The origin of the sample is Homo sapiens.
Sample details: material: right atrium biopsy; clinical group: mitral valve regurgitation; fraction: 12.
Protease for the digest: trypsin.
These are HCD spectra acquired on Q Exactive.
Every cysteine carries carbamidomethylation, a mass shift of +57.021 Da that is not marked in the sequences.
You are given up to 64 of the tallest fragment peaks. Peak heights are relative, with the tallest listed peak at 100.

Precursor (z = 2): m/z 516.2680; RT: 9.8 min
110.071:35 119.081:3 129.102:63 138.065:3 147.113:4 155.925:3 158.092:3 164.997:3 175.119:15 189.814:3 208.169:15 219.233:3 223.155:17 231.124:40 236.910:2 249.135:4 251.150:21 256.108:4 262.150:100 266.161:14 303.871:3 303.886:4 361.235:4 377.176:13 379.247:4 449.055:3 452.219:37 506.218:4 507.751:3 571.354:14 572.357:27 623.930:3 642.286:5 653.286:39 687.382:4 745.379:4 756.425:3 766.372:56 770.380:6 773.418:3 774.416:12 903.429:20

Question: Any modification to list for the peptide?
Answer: Yes, it is modified: deamidation on N6.

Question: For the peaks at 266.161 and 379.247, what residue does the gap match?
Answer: The gap is 113.086, which matches leucine or isoleucine (L/I), residue mass 113.084.

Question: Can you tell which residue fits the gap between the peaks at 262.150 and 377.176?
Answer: The observed gap, 115.026, agrees with the residue mass of asparagine (N) with deamidation, 115.027.

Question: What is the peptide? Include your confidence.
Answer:
1. KHLFEN(deam)SR (99%)

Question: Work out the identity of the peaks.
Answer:
110.07: immonium H
158.09: y1-NH3
175.12: y1
223.16: int(HL-CO)
249.14: b2-NH3
251.15: int(HL)
262.15: y2
266.16: b2
361.24: b3-H2O
377.18: y3
379.25: b3
452.22: y7++
506.22: y4
507.75: p-NH3++
653.29: y5
766.37: y6
770.38: b6
903.43: y7